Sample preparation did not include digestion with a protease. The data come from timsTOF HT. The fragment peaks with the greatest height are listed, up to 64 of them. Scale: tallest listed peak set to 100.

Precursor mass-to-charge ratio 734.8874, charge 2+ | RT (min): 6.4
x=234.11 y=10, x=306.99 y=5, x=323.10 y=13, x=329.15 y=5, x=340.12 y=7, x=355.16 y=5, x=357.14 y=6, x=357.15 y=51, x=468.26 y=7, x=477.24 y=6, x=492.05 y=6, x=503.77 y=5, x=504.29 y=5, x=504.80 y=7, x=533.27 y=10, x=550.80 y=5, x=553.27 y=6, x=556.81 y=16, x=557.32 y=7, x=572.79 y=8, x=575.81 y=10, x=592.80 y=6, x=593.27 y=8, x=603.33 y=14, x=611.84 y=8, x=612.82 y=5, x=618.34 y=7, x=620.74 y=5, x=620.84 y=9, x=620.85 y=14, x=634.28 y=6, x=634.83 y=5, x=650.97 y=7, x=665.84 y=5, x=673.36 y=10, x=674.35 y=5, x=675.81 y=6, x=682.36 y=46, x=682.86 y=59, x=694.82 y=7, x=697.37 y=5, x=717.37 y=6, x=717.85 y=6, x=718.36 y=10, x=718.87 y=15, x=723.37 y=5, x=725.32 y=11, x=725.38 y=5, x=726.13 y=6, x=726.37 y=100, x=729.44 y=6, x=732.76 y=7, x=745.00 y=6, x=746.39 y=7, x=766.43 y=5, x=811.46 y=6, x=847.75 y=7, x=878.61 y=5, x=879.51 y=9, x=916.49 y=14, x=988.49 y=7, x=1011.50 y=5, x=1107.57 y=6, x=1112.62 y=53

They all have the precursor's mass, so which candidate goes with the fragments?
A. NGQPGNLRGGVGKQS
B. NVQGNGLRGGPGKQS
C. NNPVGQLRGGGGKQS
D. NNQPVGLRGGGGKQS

Answer: D
Matches (b and y ions) = 4 for A, 5 for B, 8 for C and 13 for D.

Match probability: 0.99
Peak identities:
| m/z | ion |
|---|---|
| 234.11 | y2 |
| 533.27 | y6 |
| 746.39 | y8 |
| 916.49 | y10 |
| 1112.62 | y12 |
| 556.81 | y12^2+ |
| 620.84 | y13^2+ |
| 357.15 | b3 |
| 553.27 | b5 |
| 723.37 | b7 |
| 1107.57 | b12 |
| 618.34 | b13^2+ |
| 682.36 | b14^2+ |
| 611.84 | y13-H2O^2+ |
| 340.12 | b3-NH3 |
| 593.27 | b6-NH3 |
| 673.36 | b14-H2O^2+ |
| 329.15 | a3 |
| 726.37 | prec-NH3^2+ |
| 682.86 | b14^2+ isotope |